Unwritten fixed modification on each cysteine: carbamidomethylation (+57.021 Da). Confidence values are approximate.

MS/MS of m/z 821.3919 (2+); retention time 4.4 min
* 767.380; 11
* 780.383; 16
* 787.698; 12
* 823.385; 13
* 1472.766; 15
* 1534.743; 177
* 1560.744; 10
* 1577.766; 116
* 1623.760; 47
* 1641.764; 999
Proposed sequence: AM(ox)QESQQGHKGEAPK - uncertain, 60%
Observed mass: 1640.769 Da
Peak labels: 1641.76 -> precursor

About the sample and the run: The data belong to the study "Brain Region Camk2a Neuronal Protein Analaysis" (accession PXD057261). Sample from Mus musculus. Sample conditions: extract: BONCAT-labelled protein enrichment (DBCO beads). Digestion: trypsin. Measured on timsTOF Pro.